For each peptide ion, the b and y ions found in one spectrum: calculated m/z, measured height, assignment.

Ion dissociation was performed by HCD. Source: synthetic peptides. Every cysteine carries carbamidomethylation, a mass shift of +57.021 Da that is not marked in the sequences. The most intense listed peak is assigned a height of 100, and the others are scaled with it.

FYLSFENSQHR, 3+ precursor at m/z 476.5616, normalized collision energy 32
175.119	47	y1
311.139	52	b2
312.178	29	y2
321.159	9	y5++
385.681	15	y6++
440.236	24	y3
459.215	62	y7++
502.731	100	y8++
511.255	30	b4
527.268	40	y4
559.273	60	y9++
641.311	89	y5
770.354	79	y6
917.422	52	y7
1004.454	78	y8

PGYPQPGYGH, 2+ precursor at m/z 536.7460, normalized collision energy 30
155.081	65	b2
156.077	19	y1
213.098	16	y2
318.145	61	b3
378.177	30	y7++
415.198	5	b4
433.183	6	y4
459.709	14	y8++
530.236	100	y5
543.256	14	b5
658.294	7	y6
755.347	78	y7
860.394	4	b8
917.415	5	b9
918.410	10	y8
975.432	12	y9

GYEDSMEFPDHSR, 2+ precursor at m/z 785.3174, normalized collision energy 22
175.119	25	y1
221.092	22	b2
262.151	16	y2
350.135	7	b3
399.210	14	y3
465.162	9	b4
514.237	7	y4
552.194	14	b5
553.240	26	y9++
610.754	17	y10++
611.290	100	y5
675.275	31	y11++
683.234	10	b6
758.358	60	y6
812.277	20	b7
887.401	41	y7
959.345	21	b8
1018.441	18	y8
1105.473	17	y9
1220.500	17	y10
1308.484	8	b11
1349.543	5	y11

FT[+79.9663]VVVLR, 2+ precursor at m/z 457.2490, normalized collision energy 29
175.119	14	y1
243.674	2	y4++
288.203	11	y2
329.090	6	b2
387.271	45	y3
486.340	100	y4
585.408	67	y5
766.422	1	y6